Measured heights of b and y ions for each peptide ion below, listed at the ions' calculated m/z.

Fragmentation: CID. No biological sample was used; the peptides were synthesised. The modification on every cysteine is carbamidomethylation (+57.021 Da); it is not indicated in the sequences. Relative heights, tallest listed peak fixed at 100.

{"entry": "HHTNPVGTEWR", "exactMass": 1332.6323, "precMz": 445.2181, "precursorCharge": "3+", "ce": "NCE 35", "mz": [175.119, 245.611, 275.125, 294.138, 296.148, 324.659, 343.672, 361.198, 372.183, 374.193, 376.173, 422.719, 479.741, 487.228, 490.216, 530.265, 580.268, 587.268, 591.289, 598.794, 648.310, 686.337, 743.358, 747.378], "intensity": [4, 5, 6, 35, 4, 3, 90, 10, 16, 5, 2, 29, 1, 8, 26, 3, 4, 2, 6, 2, 100, 4, 3, 1], "ann": ["y1", "b4^2+", "b2", "b5^2+", "y4^2+", "y5^2+", "b6^2+", "y2", "b7^2+", "y6^2+", "b3", "y7^2+", "y8^2+", "b9^2+", "b4", "y9^2+", "b10^2+", "b5", "y4", "y10^2+", "y5", "b6", "b7", "y6"]}

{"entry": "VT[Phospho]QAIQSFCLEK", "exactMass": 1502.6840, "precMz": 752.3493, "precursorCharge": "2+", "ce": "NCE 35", "mz": [276.155, 281.090, 389.239, 409.148, 480.185, 512.760, 548.279, 549.270, 593.269, 612.308, 696.339, 721.328, 783.371, 808.360, 911.429, 955.428, 1024.513, 1095.550, 1115.459, 1223.609, 1228.543, 1357.586], "intensity": [6, 2, 11, 5, 19, 2, 1, 47, 16, 10, 35, 21, 87, 6, 100, 3, 41, 28, 4, 8, 3, 11], "ann": ["y2", "b2", "y3", "b3", "b4", "y8^2+", "y9^2+", "y4", "b5", "y10^2+", "y5", "b6", "y6", "b7", "y7", "b8", "y8", "y9", "b9", "y10", "b10", "b11"]}

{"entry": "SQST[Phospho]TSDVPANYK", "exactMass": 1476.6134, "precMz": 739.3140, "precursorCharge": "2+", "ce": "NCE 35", "mz": [303.130, 310.176, 424.219, 447.222, 495.256, 585.192, 588.253, 592.309, 631.769, 672.224, 691.377, 695.798, 787.251, 806.404, 886.319, 893.436, 994.484, 1054.409, 1175.498, 1262.530, 1331.515], "intensity": [1, 2, 3, 1, 2, 2, 2, 100, 4, 6, 8, 3, 6, 6, 13, 16, 4, 1, 1, 7, 1], "ann": ["b3", "y2", "y3", "y8^2+", "y4", "b5", "y10^2+", "y5", "y11^2+", "b6", "y6", "y12^2+", "b7", "y7", "b8", "y8", "y9", "b10", "y10", "y11", "b12"]}

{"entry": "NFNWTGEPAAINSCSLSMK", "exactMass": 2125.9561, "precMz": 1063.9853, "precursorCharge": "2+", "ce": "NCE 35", "mz": [365.185, 376.162, 562.241, 565.301, 639.813, 663.289, 720.310, 725.332, 812.364, 849.353, 876.408, 926.407, 933.430, 1006.964, 1017.442, 1039.491, 1088.480, 1110.528, 1181.565, 1201.564, 1278.618, 1315.607, 1402.639, 1407.661, 1464.682, 1565.730, 1751.809, 1762.785, 1849.817, 1980.858], "intensity": [3, 2, 5, 2, 2, 4, 3, 3, 5, 16, 8, 26, 9, 4, 7, 16, 4, 12, 2, 11, 100, 2, 2, 7, 21, 16, 4, 2, 1, 1], "ann": ["y3", "b3", "b4", "y5", "y12^2+", "b5", "b6", "y6", "y7", "b7", "y16^2+", "y8", "y17^2+", "y18^2+", "b9", "y9", "b10", "y10", "y11", "b11", "y12", "b12", "b13", "y13", "y14", "y15", "y16", "b16", "b17", "b18"]}

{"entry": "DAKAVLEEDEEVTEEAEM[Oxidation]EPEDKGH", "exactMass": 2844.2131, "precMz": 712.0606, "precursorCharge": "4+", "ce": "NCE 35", "mz": [243.140, 299.682, 315.166, 341.193, 364.203, 386.203, 428.724, 429.843, 456.220, 472.858, 479.700, 485.272, 486.238, 506.540, 539.563, 544.222, 550.759, 579.740, 582.577, 585.263, 598.356, 615.280, 625.591, 644.262, 663.934, 664.814, 682.315, 727.398, 749.962, 759.307, 779.860, 787.657, 808.841, 811.358, 820.680, 844.381, 856.441, 873.362, 878.381, 879.899, 897.388, 910.736, 937.883, 944.421, 958.393, 971.468, 995.397, 1059.918, 1082.460, 1100.511, 1124.440, 1229.553, 1230.516, 1328.622], "intensity": [2, 1, 1, 3, 4, 2, 2, 2, 2, 1, 1, 14, 9, 3, 5, 6, 7, 11, 3, 2, 17, 20, 6, 19, 6, 19, 5, 12, 1, 100, 4, 11, 58, 5, 3, 7, 7, 41, 3, 5, 3, 3, 18, 3, 3, 6, 18, 10, 2, 3, 2, 5, 3, 2], "ann": ["b5^2+", "b6^2+", "b3", "y3", "b7^2+", "b4", "b8^2+", "y11^3+", "y4", "y12^3+", "y8^2+", "b5", "b9^2+", "y13^3+", "y14^3+", "y9^2+", "b10^2+", "y10^2+", "y15^3+", "y5", "b6", "b11^2+", "y16^3+", "y11^2+", "y17^3+", "b12^2+", "y6", "b7", "y19^3+", "y13^2+", "b14^2+", "y20^3+", "y14^2+", "y7", "y21^3+", "b15^2+", "b8", "y15^2+", "b23^3+", "b16^2+", "b24^3+", "y24^3+", "y16^2+", "b17^2+", "y8", "b9", "y17^2+", "y18^2+", "b19^2+", "b10", "y19^2+", "b11", "y21^2+", "b12"]}

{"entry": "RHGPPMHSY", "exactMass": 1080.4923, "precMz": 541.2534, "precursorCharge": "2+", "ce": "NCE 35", "mz": [182.081, 224.624, 269.113, 294.167, 338.671, 351.189, 406.172, 407.200, 448.242, 450.716, 463.203, 634.265, 676.335, 731.318, 788.340, 813.394, 925.398], "intensity": [9, 4, 15, 41, 3, 19, 30, 80, 2, 100, 10, 4, 70, 13, 28, 21, 8], "ann": ["y1", "b4^2+", "y2", "b2", "b6^2+", "b3", "y3", "b7^2+", "b4", "b8^2+", "y8^2+", "y5", "b6", "y6", "y7", "b7", "y8"]}

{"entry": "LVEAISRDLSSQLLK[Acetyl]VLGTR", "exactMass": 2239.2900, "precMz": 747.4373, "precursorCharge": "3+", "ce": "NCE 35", "mz": [276.167, 333.188, 413.239, 414.769, 446.272, 526.324, 542.803, 545.341, 578.856, 586.320, 613.356, 622.372, 650.349, 678.914, 706.891, 715.446, 736.428, 763.433, 828.530, 848.486, 884.484, 898.020, 941.614, 950.055, 954.562, 983.073, 997.568, 1014.576, 1033.596, 1084.600, 1299.690, 1412.774, 1525.858], "intensity": [11, 31, 1, 2, 15, 4, 2, 13, 1, 2, 3, 2, 9, 1, 25, 11, 3, 2, 14, 51, 6, 100, 8, 2, 68, 18, 8, 3, 8, 2, 2, 1, 3], "ann": ["y2", "y3", "b4", "y7^2+", "y4", "b5", "b10^2+", "y5", "y10^2+", "b11^2+", "b6", "y11^2+", "b12^2+", "y12^2+", "b13^2+", "y6", "y13^2+", "b14^2+", "y7", "b15^2+", "b8", "b16^2+", "y8", "y17^2+", "b17^2+", "b18^2+", "b9", "y18^2+", "b19^2+", "b10", "b12", "b13", "b14"]}